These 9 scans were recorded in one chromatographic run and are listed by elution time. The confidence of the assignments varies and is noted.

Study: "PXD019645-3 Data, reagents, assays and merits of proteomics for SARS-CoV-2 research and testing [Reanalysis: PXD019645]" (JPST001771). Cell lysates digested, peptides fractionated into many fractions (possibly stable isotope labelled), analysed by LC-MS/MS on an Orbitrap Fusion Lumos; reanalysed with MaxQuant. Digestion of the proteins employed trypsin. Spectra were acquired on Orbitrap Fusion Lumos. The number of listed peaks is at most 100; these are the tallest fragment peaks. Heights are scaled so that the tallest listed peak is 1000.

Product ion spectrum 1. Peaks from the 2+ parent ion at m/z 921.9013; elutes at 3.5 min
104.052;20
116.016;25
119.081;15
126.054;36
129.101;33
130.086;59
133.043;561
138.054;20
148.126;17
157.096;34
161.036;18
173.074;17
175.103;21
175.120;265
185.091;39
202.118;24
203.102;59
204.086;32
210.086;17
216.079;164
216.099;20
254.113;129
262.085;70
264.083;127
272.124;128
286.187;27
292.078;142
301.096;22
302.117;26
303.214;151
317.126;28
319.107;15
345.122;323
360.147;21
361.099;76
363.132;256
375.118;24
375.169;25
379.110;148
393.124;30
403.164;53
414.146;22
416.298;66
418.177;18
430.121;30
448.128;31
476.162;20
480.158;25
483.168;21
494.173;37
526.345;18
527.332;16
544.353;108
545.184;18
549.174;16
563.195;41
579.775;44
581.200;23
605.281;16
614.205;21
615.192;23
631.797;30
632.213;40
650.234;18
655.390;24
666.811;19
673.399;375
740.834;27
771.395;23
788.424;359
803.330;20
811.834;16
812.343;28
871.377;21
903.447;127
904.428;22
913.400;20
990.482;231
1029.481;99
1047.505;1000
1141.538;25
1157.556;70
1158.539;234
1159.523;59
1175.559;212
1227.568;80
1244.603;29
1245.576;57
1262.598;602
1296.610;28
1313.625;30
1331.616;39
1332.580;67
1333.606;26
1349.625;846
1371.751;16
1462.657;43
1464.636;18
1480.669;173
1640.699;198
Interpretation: TTC(cam)MSSQGSDDEQIKR 99%
PTMs: carbamidomethylation on C3; Calculated mass: 1841.7884 Da
Explained peaks: 175.120 is y1, 303.214 is y2, 416.298 is y3, 544.353 is y4, 673.399 is y5, 788.424 is y6, 903.447 is y7, 990.482 is y8, 1047.505 is y9, 1175.559 is y10, 1262.598 is y11, 631.797 is y11²⁺, 1349.625 is y12, 1480.669 is y13, 740.834 is y13²⁺, 1640.699 is y14, 871.377 is y15²⁺, 203.102 is b2, 363.132 is b3, 494.173 is b4, 581.200 is b5, 286.187 is y2-NH3, 526.345 is y4-H2O, 527.332 is y4-NH3, 655.390 is y5-H2O, 771.395 is y6-NH3, 1029.481 is y9-H2O, 1157.556 is y10-H2O, 1158.539 is y10-NH3, 579.775 is y10-NH3²⁺, 1245.576 is y11-NH3, 1331.616 is y12-H2O, 666.811 is y12-NH3²⁺, 1462.657 is y13-H2O, 812.343 is y14-NH3²⁺, 185.091 is b2-H2O, 345.122 is b3-H2O, 476.162 is b4-H2O, 563.195 is b5-H2O, 650.234 is b6-H2O, 216.099 is internal-SQ, 262.085 is internal-TC(cam), 264.083 is internal-C(cam)M-CO, 292.078 is internal-C(cam)M, 360.147 is internal-SSQG, 361.099 is internal-C(cam)MS-H2O, 375.118 is internal-TC(cam)M-H2O, 379.110 is internal-C(cam)MS, 393.124 is internal-TC(cam)M, 480.158 is internal-TC(cam)MS, 104.052 is immonium M, 133.043 is immonium C(cam)

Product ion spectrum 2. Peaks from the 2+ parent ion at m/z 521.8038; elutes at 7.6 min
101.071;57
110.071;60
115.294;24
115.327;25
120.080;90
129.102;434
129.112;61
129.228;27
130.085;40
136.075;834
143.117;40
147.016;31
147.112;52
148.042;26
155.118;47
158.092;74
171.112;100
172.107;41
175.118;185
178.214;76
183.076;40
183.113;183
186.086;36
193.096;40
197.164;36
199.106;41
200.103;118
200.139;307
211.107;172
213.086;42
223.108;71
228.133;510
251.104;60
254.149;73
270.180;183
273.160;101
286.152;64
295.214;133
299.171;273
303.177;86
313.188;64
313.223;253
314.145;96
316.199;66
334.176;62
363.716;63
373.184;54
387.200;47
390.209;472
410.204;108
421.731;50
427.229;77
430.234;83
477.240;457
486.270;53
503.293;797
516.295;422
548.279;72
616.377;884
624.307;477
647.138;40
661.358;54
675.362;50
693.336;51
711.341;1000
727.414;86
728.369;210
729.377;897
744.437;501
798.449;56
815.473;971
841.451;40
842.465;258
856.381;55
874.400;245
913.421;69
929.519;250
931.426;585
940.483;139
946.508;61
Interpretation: LNAQILSQR 99%
PTMs: none; Calculated mass: 1041.5931 Da
Explained peaks: 175.118 is y1, 303.177 is y2, 390.209 is y3, 503.293 is y4, 616.377 is y5, 744.437 is y6, 815.473 is y7, 929.519 is y8, 228.133 is b2, 299.171 is b3, 427.229 is b4, 158.092 is y1-NH3, 286.152 is y2-NH3, 373.184 is y3-NH3, 486.270 is y4-NH3, 727.414 is y6-NH3, 363.716 is y6-H2O²⁺, 798.449 is y7-NH3, 211.107 is b2-NH3, 410.204 is b4-NH3, 200.139 is a2, 313.188 is internal-AQI, 314.145 is internal-NAQ, 101.071 is immonium Q, 129.112 is immonium R

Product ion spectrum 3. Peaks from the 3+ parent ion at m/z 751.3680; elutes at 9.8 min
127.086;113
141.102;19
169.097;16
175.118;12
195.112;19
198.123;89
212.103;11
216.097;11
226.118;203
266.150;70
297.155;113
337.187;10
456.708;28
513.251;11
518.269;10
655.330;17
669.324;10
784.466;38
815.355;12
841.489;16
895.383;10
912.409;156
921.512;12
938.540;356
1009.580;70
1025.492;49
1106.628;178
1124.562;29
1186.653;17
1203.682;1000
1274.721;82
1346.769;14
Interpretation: NPTEVQMSQLVLPC(cam)HTNQR 90%
PTMs: carbamidomethylation on C14; Calculated mass: 2251.0838 Da
Explained peaks: 175.118 is y1, 518.269 is y4, 655.330 is y5, 815.355 is y6, 912.409 is y7, 456.708 is y7²⁺, 1025.492 is y8, 513.251 is y8²⁺, 1124.562 is y9, 212.103 is b2, 669.324 is b6, 895.383 is y7-NH3

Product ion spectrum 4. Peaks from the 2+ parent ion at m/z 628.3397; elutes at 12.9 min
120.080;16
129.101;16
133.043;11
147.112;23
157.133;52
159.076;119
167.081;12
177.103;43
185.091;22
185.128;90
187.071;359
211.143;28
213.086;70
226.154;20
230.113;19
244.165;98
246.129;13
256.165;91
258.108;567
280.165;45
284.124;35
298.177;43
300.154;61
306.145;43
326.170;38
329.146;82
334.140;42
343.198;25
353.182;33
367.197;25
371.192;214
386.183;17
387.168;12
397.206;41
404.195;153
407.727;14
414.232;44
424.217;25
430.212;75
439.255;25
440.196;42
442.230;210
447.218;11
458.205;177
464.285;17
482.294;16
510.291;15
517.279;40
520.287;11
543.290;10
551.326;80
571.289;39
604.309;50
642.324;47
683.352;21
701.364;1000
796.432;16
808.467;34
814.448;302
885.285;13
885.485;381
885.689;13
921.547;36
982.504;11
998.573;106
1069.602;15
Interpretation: DAALALPSLC(cam)PK 99%
PTMs: carbamidomethylation on C10; Calculated mass: 1254.6642 Da
Explained peaks: 147.112 is y1, 244.165 is y2, 404.195 is y3, 517.279 is y4, 604.309 is y5, 701.364 is y6, 814.448 is y7, 407.727 is y7²⁺, 885.485 is y8, 998.573 is y9, 1069.602 is y10, 187.071 is b2, 258.108 is b3, 371.192 is b4, 442.230 is b5, 129.101 is y1-H2O, 226.154 is y2-H2O, 386.183 is y3-H2O, 387.168 is y3-NH3, 683.352 is y6-H2O, 796.432 is y7-H2O, 353.182 is b4-H2O, 424.217 is b5-H2O, 159.076 is a2, 230.113 is a3, 343.198 is a4, 414.232 is a5, 157.133 is internal-AL-CO, 167.081 is internal-PS-H2O, 185.091 is internal-PS, 185.128 is internal-AL, 211.143 is internal-LP, 256.165 is internal-AAL, 280.165 is internal-LPS-H2O, 298.177 is internal-LPS, 458.205 is internal-PSLC(cam), 133.043 is immonium C(cam)

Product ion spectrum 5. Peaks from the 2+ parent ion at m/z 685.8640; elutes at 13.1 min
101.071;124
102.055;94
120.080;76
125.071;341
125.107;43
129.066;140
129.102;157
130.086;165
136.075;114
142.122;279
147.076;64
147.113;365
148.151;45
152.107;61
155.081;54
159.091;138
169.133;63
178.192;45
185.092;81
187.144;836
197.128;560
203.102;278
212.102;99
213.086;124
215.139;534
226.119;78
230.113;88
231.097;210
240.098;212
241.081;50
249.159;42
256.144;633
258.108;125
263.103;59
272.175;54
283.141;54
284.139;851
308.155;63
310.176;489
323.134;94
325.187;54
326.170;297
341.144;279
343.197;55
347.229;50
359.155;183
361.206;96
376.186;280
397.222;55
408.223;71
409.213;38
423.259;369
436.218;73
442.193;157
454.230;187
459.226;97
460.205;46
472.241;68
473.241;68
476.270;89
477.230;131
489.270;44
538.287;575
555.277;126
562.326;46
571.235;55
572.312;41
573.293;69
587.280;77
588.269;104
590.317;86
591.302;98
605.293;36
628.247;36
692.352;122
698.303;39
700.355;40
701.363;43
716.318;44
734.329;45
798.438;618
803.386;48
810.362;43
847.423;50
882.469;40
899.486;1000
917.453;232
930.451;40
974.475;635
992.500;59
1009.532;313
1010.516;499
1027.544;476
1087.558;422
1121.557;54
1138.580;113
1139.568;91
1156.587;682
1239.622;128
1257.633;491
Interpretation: ITEQTLFDLYK 99%
PTMs: none; Calculated mass: 1369.7129 Da
Explained peaks: 147.113 is y1, 310.176 is y2, 423.259 is y3, 538.287 is y4, 798.438 is y6, 899.486 is y7, 1027.544 is y8, 1156.587 is y9, 1257.633 is y10, 215.139 is b2, 472.241 is b4, 573.293 is b5, 129.102 is y1-H2O, 130.086 is y1-NH3, 1009.532 is y8-H2O, 1010.516 is y8-NH3, 1138.580 is y9-H2O, 1139.568 is y9-NH3, 1239.622 is y10-H2O, 197.128 is b2-H2O, 326.170 is b3-H2O, 454.230 is b4-H2O, 555.277 is b5-H2O, 930.451 is b8-H2O, 187.144 is a2, 203.102 is internal-TE-CO, 212.102 is internal-QT-H2O, 213.086 is internal-TE-H2O, 230.113 is internal-QT, 231.097 is internal-TE, 240.098 is internal-EQ-H2O, 258.108 is internal-EQ, 263.103 is internal-FD, 325.187 is internal-QTL-H2O, 341.144 is internal-TEQ-H2O, 343.197 is internal-QTL, 359.155 is internal-TEQ, 376.186 is internal-LFD, 460.205 is internal-TEQT, 489.270 is internal-LFDL, 101.071 is immonium Q, 102.055 is immonium E, 120.080 is immonium F, 136.075 is immonium Y

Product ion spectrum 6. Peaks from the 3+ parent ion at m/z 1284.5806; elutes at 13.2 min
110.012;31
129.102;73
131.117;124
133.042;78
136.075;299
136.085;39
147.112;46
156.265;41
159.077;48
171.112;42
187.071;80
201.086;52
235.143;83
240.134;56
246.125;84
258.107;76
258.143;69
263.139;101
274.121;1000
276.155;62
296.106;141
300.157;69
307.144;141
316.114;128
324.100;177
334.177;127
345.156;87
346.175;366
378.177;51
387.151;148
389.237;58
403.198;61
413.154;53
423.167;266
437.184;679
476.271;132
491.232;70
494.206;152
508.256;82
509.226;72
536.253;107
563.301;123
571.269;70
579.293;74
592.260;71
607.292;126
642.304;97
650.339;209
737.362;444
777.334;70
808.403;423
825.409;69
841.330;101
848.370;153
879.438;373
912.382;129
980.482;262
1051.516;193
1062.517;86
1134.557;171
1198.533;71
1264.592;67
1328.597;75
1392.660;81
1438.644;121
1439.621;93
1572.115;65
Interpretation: DAEALAAAQQHFNAVSAGLSSNEDGAEATLAGQM(ox)MAC(cam)K 80% or DAEALAAAQQHFNAVSAGLSSNEDGAEATLAGQMM(ox)AC(cam)K 10%
Same sequence; the site is what is uncertain.
Explained peaks, taking the likeliest candidate: 147.112 is y1, 307.144 is y2, 378.177 is y3, 509.226 is y4, 841.330 is y7, 912.382 is y8, 187.071 is b2, 316.114 is b3, 387.151 is b4, 571.269 is b6, 642.304 is b7, 1438.644 is b14, 129.102 is y1-H2O, 592.260 is y5-CH4SO, 777.334 is y7-CH4SO, 848.370 is y8-CH4SO, 1198.533 is y24-H2O²⁺, 159.077 is a2, 133.042 is immonium C(cam)

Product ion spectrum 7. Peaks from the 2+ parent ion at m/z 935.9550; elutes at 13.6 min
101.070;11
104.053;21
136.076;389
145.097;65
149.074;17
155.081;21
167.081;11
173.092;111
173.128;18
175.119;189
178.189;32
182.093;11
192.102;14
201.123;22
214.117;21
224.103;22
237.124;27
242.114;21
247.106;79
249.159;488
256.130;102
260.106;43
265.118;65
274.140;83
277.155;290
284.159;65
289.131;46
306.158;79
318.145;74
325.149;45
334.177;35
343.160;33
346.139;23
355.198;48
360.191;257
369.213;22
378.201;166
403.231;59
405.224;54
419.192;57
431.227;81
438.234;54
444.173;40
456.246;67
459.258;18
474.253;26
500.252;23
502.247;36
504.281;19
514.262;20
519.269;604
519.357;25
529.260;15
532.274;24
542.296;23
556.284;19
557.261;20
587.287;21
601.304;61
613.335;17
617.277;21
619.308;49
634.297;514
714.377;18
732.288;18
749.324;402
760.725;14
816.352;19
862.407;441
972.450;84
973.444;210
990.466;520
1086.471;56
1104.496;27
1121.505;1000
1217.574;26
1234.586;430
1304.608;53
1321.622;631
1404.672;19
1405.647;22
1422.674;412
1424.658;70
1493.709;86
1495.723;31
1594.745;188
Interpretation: LYTATSLMQIDDNVMR 99%
PTMs: none; Calculated mass: 1869.8965 Da
Explained peaks: 175.119 is y1, 306.158 is y2, 405.224 is y3, 519.269 is y4, 634.297 is y5, 749.324 is y6, 862.407 is y7, 990.466 is y8, 1121.505 is y9, 1234.586 is y10, 1321.622 is y11, 1422.674 is y12, 1493.709 is y13, 1594.745 is y14, 277.155 is b2, 378.201 is b3, 289.131 is y2-NH3, 502.247 is y4-NH3, 972.450 is y8-H2O, 973.444 is y8-NH3, 1217.574 is y10-NH3, 1405.647 is y12-NH3, 360.191 is b3-H2O, 431.227 is b4-H2O, 532.274 is b5-H2O, 619.308 is b6-H2O, 249.159 is a2, 145.097 is internal-TA-CO, 155.081 is internal-TA-H2O, 173.092 is internal-TA, 173.128 is internal-SL-CO, 201.123 is internal-SL, 214.117 is internal-NV, 237.124 is internal-YT-CO, 247.106 is internal-YT-H2O, 256.130 is internal-TAT-H2O, 260.106 is internal-MQ, 265.118 is internal-YT, 274.140 is internal-TAT, 444.173 is internal-DDNV, 101.070 is immonium Q, 104.053 is immonium M, 136.076 is immonium Y

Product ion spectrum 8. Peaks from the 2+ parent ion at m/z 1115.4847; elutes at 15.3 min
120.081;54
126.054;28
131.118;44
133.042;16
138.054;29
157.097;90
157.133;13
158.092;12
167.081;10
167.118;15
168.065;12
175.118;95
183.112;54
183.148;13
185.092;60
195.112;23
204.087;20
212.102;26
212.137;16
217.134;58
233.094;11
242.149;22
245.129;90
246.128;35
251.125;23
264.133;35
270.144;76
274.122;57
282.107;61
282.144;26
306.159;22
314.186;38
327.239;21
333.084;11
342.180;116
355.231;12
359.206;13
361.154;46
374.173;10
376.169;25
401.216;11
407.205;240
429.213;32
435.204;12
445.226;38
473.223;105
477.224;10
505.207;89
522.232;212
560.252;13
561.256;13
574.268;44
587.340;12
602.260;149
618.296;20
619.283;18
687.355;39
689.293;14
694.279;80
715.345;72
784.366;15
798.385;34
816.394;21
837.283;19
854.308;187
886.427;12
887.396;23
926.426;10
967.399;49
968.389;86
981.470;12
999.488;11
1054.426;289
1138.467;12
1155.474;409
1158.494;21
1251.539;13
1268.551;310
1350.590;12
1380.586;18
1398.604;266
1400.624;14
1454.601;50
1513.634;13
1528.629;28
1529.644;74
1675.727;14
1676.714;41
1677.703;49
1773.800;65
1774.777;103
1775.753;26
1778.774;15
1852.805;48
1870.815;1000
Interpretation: IC(cam)SPPFMELTSLC(cam)GDDTMR 99%
PTMs: carbamidomethylation on C2 and carbamidomethylation on C13; Calculated mass: 2228.9574 Da
Explained peaks: 175.118 is y1, 306.159 is y2, 407.205 is y3, 522.232 is y4, 694.279 is y6, 854.308 is y7, 967.399 is y8, 1054.426 is y9, 1155.474 is y10, 1268.551 is y11, 1528.629 is y13, 1675.727 is y14, 274.122 is b2, 361.154 is b3, 158.092 is y1-NH3, 505.207 is y4-NH3, 837.283 is y7-NH3, 1251.539 is y11-NH3, 1380.586 is y12-NH3, 1852.805 is y16-NH3, 246.128 is a2, 264.133 is internal-SPP-H2O, 282.144 is internal-SPP, 333.084 is internal-C(cam)GD, 342.180 is internal-PPF, 374.173 is internal-MEL, 376.169 is internal-PFM, 429.213 is internal-SPPF, 473.223 is internal-PPFM, 602.260 is internal-PPFME, 618.296 is internal-PFMEL, 715.345 is internal-PPFMEL, 120.081 is immonium F, 133.042 is immonium C(cam)

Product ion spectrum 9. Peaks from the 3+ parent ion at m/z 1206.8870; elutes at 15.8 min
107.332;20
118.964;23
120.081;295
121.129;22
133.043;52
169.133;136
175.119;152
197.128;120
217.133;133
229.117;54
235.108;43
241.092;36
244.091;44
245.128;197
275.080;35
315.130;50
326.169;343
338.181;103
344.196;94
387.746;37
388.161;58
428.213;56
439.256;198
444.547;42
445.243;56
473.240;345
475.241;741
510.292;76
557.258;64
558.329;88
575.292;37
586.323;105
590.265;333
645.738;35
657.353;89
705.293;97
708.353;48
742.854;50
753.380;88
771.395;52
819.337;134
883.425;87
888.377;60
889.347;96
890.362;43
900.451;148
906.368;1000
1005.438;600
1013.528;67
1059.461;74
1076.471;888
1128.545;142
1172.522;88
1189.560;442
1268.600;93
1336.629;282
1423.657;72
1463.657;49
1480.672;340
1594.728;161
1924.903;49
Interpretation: FPVEIANEIDGTFSSSGC(cam)LNGSFLAVSNDDHYR 99%
PTMs: carbamidomethylation on C18; Calculated mass: 3617.6369 Da
Explained peaks: 175.119 is y1, 338.181 is y2, 475.241 is y3, 590.265 is y4, 705.293 is y5, 819.337 is y6, 906.368 is y7, 1005.438 is y8, 1076.471 is y9, 1189.560 is y10, 1336.629 is y11, 1423.657 is y12, 1480.672 is y13, 1594.728 is y14, 245.128 is b2, 344.196 is b3, 473.240 is b4, 586.323 is b5, 657.353 is b6, 771.395 is b7, 900.451 is b8, 1013.528 is b9, 1128.545 is b10, 889.347 is y7-NH3, 1172.522 is y10-NH3, 1463.657 is y13-NH3, 883.425 is b8-NH3, 1268.600 is b12-H2O, 217.133 is a2, 445.243 is a4, 558.329 is a5, 169.133 is internal-PV-CO, 197.128 is internal-PV, 229.117 is internal-VE, 235.108 is internal-FS, 244.091 is internal-NE, 315.130 is internal-ANE, 326.169 is internal-PVE, 428.213 is internal-EIAN, 439.256 is internal-PVEI, 510.292 is internal-PVEIA, 120.081 is immonium F, 133.043 is immonium C(cam)